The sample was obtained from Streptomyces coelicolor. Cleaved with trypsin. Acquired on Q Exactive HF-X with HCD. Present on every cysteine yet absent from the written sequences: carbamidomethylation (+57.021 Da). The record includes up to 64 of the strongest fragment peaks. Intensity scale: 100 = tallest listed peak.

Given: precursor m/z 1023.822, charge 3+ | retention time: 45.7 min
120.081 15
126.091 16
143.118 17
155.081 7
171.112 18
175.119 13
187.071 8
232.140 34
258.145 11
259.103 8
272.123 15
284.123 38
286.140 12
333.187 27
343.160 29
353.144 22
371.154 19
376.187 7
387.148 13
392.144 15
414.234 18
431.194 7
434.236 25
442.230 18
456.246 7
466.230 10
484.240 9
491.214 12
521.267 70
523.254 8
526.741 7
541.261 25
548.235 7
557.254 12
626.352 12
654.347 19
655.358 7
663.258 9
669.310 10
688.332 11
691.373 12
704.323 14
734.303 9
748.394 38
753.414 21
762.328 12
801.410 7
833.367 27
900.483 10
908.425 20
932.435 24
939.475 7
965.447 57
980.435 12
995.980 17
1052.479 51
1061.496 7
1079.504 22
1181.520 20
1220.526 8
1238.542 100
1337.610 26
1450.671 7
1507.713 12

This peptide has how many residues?
Residue count: 30.

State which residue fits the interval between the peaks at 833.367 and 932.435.
Gap 99.068: valine (V), residue mass 99.068.

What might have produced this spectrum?
1. AVDGVDFEVFPGESLGLVGESGCGK[Acetyl]STTGR	0.99

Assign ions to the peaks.
120.08 = imm. F | 126.09 = imm. K(ac)-NH3 | 143.12 = a(2) | 155.08 = int. PG | 171.11 = b(2) | 175.12 = y(1) | 187.07 = int. GE | 232.14 = y(2) | 258.15 = a(3) | 272.12 = int. VDG | 284.12 = int. PGE | 286.14 = b(3) | 333.19 = y(3) | 343.16 = b(4) | 371.15 = int. PGES | 376.19 = int. FEV | 387.15 = int. DGVD | 392.14 = int. DFE | 414.23 = a(5) | 431.19 = int. FPGE | 434.24 = y(4) | 442.23 = b(5) | 484.24 = int. PGESL | 491.21 = int. VDFE | 521.27 = y(5) | 523.25 = int. FEVF | 526.74 = y(10)++ | 541.26 = int. PGESLG | 557.25 = b(6) | 669.31 = y(13)++ | 691.37 = y(6) | 704.32 = b(7) | 748.39 = y(7) | 833.37 = b(8) | 908.43 = y(8) | 932.44 = b(9) | 965.45 = y(9) | 995.98 = y(20)++ | 1052.48 = y(10) | 1061.50 = b(10)-H2O | 1079.50 = b(10) | 1181.52 = y(11) | 1220.53 = y(12)-H2O | 1238.54 = y(12) | 1337.61 = y(13) | 1507.71 = y(15)

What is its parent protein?
Peptide transport system ATP-binding subunit (bldKE, Q8CJS2), residues 53 to 82.

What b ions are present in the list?
b2, b3, b4, b5, b6, b7, b8, b9 and b10.

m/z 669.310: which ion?
m/z 669.310 corresponds to y(13)++, i.e. the last 13 residues (VGESGCGKSTTGR), charge 2+.